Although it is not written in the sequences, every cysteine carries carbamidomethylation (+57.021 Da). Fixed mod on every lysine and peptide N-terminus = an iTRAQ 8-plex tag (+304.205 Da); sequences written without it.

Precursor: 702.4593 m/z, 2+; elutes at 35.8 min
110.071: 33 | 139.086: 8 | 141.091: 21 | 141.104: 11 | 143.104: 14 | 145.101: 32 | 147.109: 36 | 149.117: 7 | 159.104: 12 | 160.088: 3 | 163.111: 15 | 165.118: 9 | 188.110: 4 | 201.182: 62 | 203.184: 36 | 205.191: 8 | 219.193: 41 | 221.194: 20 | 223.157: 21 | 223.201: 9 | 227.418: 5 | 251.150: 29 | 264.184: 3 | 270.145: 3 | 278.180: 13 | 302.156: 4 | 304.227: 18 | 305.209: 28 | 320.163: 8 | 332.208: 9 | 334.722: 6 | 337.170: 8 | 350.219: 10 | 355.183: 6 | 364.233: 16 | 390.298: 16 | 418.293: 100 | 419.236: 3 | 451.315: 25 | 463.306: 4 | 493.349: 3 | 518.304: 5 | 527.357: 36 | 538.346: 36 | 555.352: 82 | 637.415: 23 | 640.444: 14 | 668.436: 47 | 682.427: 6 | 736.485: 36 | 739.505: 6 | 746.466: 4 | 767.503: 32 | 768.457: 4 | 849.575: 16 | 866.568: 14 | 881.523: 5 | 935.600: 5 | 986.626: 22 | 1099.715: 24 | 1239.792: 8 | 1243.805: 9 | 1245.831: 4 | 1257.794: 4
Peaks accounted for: y_1 at 451.315, y_2 at 538.346, y_3 at 637.415, y_4 at 736.485, y_6 at 986.626, b_1 at 418.293, b_2 at 555.352, b_3 at 668.436, b_4 at 767.503, b_5 at 866.568, b_6-H2O at 935.600, a_1 at 390.298, a_2 at 527.357, a_3 at 640.444, a_4 at 739.505, internal-HI at 251.150, internal-HIV at 350.219, imm H at 110.071, cleaved tag at 305.209
Interpretation: LHIVVSK
Confidence: 99%
Modified residues: only the fixed ones | Monoisotopic mass: 1402.9121 Da | Error: -5.8 ppm | Matched intensity: 51% | Bonds covered: 6 of 6 | Neutral mass: 1402.904 Da

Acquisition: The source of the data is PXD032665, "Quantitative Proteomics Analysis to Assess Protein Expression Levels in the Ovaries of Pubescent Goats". Origin (species): Capra hircus. Digested with trypsin. Instrument of acquisition: Q Exactive HF.